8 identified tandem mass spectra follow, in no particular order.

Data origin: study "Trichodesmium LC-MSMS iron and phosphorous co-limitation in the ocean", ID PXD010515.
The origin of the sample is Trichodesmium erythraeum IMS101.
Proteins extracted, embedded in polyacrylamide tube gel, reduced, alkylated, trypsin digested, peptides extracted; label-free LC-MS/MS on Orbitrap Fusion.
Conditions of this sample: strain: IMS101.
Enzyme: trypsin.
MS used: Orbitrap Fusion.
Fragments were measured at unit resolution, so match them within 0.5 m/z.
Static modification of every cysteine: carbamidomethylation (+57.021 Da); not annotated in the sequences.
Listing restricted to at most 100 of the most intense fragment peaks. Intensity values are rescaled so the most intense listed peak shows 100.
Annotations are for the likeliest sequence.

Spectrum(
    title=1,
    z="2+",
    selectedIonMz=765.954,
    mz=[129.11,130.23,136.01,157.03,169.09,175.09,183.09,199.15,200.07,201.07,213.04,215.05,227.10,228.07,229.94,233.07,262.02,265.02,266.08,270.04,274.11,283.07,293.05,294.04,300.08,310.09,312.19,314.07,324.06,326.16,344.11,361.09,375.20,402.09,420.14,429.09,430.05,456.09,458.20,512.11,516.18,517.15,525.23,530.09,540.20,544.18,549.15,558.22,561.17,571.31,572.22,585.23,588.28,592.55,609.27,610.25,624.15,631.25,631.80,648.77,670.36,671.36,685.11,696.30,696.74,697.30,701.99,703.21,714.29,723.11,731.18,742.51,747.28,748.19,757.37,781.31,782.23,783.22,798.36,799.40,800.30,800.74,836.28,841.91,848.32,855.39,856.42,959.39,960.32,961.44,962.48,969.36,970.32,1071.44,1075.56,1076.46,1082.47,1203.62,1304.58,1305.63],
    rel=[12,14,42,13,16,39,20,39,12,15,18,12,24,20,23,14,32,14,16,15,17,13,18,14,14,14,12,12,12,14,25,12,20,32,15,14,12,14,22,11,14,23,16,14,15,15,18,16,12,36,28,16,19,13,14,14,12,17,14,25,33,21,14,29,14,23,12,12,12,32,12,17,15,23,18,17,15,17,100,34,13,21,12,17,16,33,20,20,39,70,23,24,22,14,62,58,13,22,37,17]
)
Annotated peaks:
m/z 175.09: y1 +R
m/z 274.11: y2 +V
m/z 458.20: y4 +AI
m/z 571.31: y5 +I
m/z 670.36: y6 +V
m/z 798.36: y7 +Q
m/z 961.44: y8 +Y
m/z 1075.56: y9 +N
m/z 1203.62: y10 +Q
m/z 1304.58: y11 +T
m/z 227.10: b2 +LI
m/z 456.09: b4 +TQ
m/z 960.32: b8
m/z 157.03: y1-18
m/z 310.09: b3-18
m/z 199.15: a2
m/z 300.08: a3
m/z 136.01: immonium Y
m/z 799.40: y7+i
m/z 962.48: y8+i
m/z 1305.63: y11+i
Peptide: LITQNYQVIAIVR
Estimated probability: 0.99
Next best: none in contention
Modifications: none

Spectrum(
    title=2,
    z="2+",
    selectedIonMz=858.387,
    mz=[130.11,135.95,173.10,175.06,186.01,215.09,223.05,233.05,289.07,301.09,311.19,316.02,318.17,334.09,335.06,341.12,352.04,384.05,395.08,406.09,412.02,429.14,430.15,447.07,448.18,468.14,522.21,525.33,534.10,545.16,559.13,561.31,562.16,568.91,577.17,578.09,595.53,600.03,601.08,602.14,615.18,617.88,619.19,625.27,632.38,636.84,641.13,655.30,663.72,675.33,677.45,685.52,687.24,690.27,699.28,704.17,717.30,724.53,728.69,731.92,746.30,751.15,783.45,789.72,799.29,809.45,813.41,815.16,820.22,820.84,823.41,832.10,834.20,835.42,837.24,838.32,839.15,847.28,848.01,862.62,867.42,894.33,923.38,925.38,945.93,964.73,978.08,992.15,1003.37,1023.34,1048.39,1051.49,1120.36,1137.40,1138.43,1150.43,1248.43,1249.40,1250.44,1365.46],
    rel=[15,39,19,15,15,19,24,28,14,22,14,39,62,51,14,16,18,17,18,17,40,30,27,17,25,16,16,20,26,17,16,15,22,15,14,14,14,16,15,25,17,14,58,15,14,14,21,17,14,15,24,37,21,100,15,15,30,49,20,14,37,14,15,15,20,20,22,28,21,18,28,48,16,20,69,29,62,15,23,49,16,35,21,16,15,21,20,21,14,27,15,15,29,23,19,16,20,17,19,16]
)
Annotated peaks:
m/z 318.17: y3 +NGK
m/z 447.07: y4 +E
m/z 619.19: y6 +GD
m/z 690.27: y7 +A
m/z 837.24: y8 +F
m/z 1023.34: y9 +W
m/z 1137.40: y10 +N
m/z 352.04: b3 +YST
m/z 186.01: y2-18
m/z 301.09: y3-17
m/z 429.14: y4-18
m/z 545.16: y5-17
m/z 602.14: y6-17
m/z 233.05: b2-18
m/z 334.09: b3-18
m/z 561.31: b5-18
m/z 675.33: b6-18
m/z 223.05: a2
m/z 562.16: y5 or b5-17
m/z 838.32: y8+i
m/z 1138.43: y10+i
Peptide: YSTVQNWFAGDENGK
Estimated probability: 0.99
Next best: none in contention
Modifications: none

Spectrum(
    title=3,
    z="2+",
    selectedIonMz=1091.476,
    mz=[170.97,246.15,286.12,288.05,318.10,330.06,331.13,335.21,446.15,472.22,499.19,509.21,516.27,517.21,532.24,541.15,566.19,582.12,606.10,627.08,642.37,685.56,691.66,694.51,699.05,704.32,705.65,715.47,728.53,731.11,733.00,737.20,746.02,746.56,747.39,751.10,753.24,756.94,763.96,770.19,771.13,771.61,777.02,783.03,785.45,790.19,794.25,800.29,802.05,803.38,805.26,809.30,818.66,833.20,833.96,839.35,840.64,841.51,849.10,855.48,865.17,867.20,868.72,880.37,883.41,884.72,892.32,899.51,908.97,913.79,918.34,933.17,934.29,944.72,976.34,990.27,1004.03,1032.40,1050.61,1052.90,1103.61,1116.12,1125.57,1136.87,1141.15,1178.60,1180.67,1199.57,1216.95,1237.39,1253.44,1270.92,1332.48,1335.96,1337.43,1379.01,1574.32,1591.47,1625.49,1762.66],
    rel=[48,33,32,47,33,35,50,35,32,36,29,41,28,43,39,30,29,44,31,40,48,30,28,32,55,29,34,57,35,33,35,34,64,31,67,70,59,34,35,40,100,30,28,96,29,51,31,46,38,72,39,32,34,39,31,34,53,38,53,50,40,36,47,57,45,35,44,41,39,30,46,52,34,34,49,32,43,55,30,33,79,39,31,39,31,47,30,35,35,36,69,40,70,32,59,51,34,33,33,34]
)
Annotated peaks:
m/z 246.15: y2 +AR
m/z 446.15: y4 +EA
m/z 517.21: y5 +A
m/z 803.38: y8 +GND
m/z 1332.48: y13
m/z 1591.47: y16 +GSD
m/z 170.97: b2 +AV
m/z 318.10: b3 +F
m/z 499.19: y5-18
m/z 785.45: y8-18
Peptide: AVFCLGSDGSQQEGNDAEAAR
Estimated probability: 0.90
Next best: none in contention
Modifications: only the fixed ones

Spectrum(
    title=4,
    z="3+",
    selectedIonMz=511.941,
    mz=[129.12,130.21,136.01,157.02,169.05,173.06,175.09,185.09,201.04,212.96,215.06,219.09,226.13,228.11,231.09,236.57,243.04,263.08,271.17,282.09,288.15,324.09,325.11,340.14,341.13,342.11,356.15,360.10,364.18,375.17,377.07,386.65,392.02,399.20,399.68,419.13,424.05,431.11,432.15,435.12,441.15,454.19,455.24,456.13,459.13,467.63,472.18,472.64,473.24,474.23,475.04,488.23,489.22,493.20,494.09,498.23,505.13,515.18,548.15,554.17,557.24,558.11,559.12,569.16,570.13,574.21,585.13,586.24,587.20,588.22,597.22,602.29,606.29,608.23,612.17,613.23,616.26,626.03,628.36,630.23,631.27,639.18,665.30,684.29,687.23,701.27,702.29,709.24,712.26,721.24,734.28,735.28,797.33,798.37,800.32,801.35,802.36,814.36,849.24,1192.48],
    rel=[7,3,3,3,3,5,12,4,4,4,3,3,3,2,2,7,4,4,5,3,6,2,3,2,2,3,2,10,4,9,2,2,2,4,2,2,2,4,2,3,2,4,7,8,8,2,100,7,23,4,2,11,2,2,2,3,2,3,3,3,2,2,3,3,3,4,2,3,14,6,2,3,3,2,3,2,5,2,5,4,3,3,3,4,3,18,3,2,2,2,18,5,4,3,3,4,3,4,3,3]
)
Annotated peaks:
m/z 175.09: y1 +R
m/z 288.15: y2 +I
m/z 375.17: y3 +S
m/z 472.18: y4 +P
m/z 587.20: y5 +D
m/z 734.28: y6 +F
m/z 1192.48: y10
m/z 342.11: b3 +VNK
m/z 554.17: b5 +PD
m/z 701.27: b6 +F
m/z 800.32: b7 +V
m/z 454.19: y4-18
m/z 455.24: y4-17
m/z 324.09: b3-18
m/z 325.11: b3-17
m/z 588.22: y5+i
m/z 702.29: b6+i
m/z 735.28: y6+i
Peptide: VNKPDFVFDPSIR
Estimated probability: 0.99
Next best: none in contention
Modifications: none

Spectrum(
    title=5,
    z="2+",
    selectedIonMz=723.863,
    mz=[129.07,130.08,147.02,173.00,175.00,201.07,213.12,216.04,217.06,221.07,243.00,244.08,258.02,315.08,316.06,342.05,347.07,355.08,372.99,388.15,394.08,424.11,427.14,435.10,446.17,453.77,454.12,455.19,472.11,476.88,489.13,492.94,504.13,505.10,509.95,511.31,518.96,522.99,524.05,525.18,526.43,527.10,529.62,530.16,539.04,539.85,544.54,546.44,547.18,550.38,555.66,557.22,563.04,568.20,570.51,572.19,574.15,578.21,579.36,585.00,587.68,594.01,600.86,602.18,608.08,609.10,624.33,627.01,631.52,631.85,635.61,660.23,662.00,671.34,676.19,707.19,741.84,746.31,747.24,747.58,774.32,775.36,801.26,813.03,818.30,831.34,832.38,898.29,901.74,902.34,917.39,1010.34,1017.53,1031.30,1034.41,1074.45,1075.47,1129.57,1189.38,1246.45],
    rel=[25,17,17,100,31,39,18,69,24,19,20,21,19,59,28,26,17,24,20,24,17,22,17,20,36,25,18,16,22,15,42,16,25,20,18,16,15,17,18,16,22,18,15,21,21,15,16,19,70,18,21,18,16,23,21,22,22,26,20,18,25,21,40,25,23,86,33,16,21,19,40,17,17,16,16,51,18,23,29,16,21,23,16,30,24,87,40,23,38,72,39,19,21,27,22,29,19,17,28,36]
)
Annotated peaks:
m/z 175.00: y1 +R
m/z 446.17: y4 +ISA
m/z 547.18: y5 +T
m/z 660.23: y6 +I
m/z 774.32: y7 +N
m/z 831.34: y8 +G
m/z 902.34: y9 +A
m/z 1017.53: y10 +D
m/z 1074.45: y11 +G
m/z 1189.38: y12 +D
m/z 1246.45: y13 +G
m/z 201.07: b2 +SL
m/z 258.02: b3 +G
m/z 372.99: b4 +D
m/z 315.08: y3-18
m/z 530.16: y5-17
m/z 355.08: b4-18
m/z 527.10: b6-18
m/z 173.00: a2
m/z 832.38: y8+i
m/z 1075.47: y11+i
Peptide: SLGDGDAGNITISAR
Estimated probability: 0.99
Next best: none in contention
Modifications: none

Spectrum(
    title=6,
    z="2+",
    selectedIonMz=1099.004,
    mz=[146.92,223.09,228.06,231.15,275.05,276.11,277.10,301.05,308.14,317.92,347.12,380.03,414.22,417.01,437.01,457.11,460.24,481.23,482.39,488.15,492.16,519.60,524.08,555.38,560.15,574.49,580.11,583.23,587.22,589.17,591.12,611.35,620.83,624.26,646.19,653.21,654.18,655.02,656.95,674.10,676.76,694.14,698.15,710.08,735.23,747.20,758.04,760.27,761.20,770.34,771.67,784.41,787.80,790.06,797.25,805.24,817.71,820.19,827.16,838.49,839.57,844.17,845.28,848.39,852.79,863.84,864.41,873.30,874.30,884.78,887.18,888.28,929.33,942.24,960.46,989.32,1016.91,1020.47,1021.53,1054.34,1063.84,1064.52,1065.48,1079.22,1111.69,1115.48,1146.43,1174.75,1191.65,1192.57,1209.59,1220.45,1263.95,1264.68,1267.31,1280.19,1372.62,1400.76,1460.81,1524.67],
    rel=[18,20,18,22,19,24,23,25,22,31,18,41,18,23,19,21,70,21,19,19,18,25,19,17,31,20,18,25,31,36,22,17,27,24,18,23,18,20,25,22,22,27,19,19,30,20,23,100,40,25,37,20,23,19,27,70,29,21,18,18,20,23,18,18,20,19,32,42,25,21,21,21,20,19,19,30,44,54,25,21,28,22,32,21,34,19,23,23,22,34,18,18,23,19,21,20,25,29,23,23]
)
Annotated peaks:
m/z 146.92: y1 +K
m/z 276.11: y2 +E
m/z 347.12: y3 +A
m/z 460.24: y4 +L
m/z 760.27: y7 +GDQ
m/z 873.30: y8 +I
m/z 1020.47: y9 +F
m/z 1264.68: y11 +ED
m/z 1524.67: y13 +LM(ox)
m/z 380.03: b3-18
m/z 481.23: b4-18
m/z 223.09: a2
m/z 761.20: y7+i
m/z 874.30: y8+i
m/z 1021.53: y9+i
Peptide: YSFTSSLM(ox)EDFIGDQLAEK
Estimated probability: 0.99
Next best: none in contention
Modifications: oxidation on M8

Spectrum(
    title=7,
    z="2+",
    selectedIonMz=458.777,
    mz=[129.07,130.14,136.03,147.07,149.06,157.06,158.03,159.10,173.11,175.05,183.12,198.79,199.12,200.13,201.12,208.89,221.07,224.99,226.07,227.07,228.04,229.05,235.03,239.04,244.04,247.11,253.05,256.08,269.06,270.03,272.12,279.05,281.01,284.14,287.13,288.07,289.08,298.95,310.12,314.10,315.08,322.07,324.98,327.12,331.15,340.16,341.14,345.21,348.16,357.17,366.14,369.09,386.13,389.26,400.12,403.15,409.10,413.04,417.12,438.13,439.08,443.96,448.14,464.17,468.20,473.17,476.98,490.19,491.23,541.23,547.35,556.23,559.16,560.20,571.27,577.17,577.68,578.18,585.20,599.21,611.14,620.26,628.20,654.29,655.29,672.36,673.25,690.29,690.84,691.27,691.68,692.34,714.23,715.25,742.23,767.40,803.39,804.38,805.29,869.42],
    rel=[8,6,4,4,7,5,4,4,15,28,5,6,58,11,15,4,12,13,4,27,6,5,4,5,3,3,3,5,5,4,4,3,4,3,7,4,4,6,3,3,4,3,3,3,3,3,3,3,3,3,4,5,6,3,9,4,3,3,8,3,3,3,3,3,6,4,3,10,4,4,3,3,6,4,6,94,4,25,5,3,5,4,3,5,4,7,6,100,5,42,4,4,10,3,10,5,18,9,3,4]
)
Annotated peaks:
m/z 175.05: y1 +R
m/z 403.15: y3 +VE
m/z 490.19: y4 +S
m/z 577.17: y5 +S
m/z 690.29: y6 +I
m/z 803.39: y7 +L
m/z 227.07: b2 +LL
m/z 340.16: b3 +I
m/z 742.23: b7
m/z 157.06: y1-18
m/z 386.13: y3-17
m/z 473.17: y4-17
m/z 559.16: y5-18
m/z 199.12: a2
m/z 491.23: y4+i
m/z 804.38: y7+i
Peptide: LLISSVER
Estimated probability: 0.99
Next best: none in contention
Modifications: none

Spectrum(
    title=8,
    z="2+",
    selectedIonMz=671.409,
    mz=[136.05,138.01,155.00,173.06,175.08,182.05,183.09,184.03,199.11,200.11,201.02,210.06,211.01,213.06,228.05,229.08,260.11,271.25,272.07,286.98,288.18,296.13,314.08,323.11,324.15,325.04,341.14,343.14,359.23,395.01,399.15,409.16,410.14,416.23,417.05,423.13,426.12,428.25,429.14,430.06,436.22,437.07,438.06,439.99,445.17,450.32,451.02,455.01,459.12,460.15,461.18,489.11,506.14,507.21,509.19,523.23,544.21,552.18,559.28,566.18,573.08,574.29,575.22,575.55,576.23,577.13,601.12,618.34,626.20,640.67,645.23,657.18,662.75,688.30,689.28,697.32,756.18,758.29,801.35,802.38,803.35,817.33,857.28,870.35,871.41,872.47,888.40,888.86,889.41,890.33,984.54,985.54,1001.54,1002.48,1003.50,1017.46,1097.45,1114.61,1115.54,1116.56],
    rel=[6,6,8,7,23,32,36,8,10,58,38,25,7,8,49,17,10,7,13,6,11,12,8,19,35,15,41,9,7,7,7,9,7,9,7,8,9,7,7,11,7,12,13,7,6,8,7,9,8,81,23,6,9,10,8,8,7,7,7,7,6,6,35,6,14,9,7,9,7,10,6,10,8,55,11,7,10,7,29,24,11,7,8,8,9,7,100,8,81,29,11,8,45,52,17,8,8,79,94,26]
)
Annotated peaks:
m/z 175.08: y1 +R
m/z 288.18: y2 +I
m/z 359.23: y3 +A
m/z 460.15: y4 +T
m/z 575.22: y5 +D
m/z 688.30: y6 +I
m/z 801.35: y7 +L
m/z 888.40: y8 +S
m/z 1001.54: y9 +L
m/z 1114.61: y10 +L
m/z 228.05: b2 +QV
m/z 341.14: b3 +L
m/z 870.35: y8-18
m/z 871.41: y8-17
m/z 984.54: y9-17
m/z 210.06: b2-18
m/z 323.11: b3-18
m/z 324.15: b3-17
m/z 436.22: b4-18
m/z 523.23: b5-18
m/z 200.11: a2
m/z 461.18: y4+i
m/z 689.28: y6+i
m/z 985.54: y9-17+i
Peptide: QVLLSLIDTAIR
Estimated probability: 0.99
Next best: none in contention
Modifications: none